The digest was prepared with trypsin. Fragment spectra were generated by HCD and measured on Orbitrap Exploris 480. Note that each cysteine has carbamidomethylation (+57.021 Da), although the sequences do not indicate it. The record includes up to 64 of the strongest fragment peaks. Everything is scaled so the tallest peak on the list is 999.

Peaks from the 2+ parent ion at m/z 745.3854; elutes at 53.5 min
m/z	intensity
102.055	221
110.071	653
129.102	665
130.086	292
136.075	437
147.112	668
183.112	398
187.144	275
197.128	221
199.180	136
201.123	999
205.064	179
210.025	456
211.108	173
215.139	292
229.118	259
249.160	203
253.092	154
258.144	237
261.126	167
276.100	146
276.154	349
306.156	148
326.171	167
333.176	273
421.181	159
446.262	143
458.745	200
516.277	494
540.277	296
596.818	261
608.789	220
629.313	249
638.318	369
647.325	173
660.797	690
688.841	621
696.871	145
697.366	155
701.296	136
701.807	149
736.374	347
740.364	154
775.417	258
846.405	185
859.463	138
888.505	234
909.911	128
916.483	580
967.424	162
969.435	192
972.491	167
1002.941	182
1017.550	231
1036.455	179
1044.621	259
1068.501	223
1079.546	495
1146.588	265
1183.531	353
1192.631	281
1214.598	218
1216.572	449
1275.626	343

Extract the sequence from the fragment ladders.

The neutral mass calculated from the precursor m/z 745.3854 and charge 2+ is 1488.756 Da.

Starting from water plus a proton (19.018), the y series reads from the C-terminus:
y1 147.112: +128.094 = K
y2 276.154: +129.042 = E
y 647.325: +371.171 = a gap of unknown composition
y 775.417: +128.092 = K
y 888.505: +113.088 = L/I
y 1017.550: +129.045 = E
y 1146.588: +129.038 = E
y 1275.626: +129.038 = E
From the last y ion to the whole peptide (MH+): 214.14 = a gap (could be L/I + T, in either order)

We read the b series from the N-terminus, starting from a proton (1.007):
b2 215.139: +214.132 = a gap (could be L/I + T, in either order)
b 972.491: +757.352 = a gap of unknown composition

Between the cleavages of b 972.491 and y 647.325, by the precursor mass: 129.05 = E
Between the cleavages of b 972.491 and y 276.154, by the precursor mass: 242.13 = a gap (could be E + L/I, or K + N, in either order)

Putting the steps together: {214.132}EEELKE{242.13}EK. This is not a full sequence. Mass does not tell L from I, so L stands for either.

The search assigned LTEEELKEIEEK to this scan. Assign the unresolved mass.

The gap of 214.132 is LT, calculated 214.132.
The gap of 242.13 is IE, calculated 242.127.
Whole peptide: calculated 1488.756 Da, measured 1488.756.

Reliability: secure, 99%
Labelled peaks: 102.055 = immonium E; 129.102 = y1-H2O+; 130.086 = y1-NH3+; 147.112 = y1+; 187.144 = a2+; 197.128 = b2-H2O+; 215.139 = b2+; 258.144 = y2-H2O+; 276.154 = y2+; 326.171 = b3-H2O+; 629.313 = y5-H2O+; 638.318 = y10++; 647.325 = y5+; 688.841 = y11++; 736.374 = prec-H2O++; 775.417 = y6+; 888.505 = y7+; 972.491 = b8+; 1017.550 = y8+; 1146.588 = y9+; 1275.626 = y10+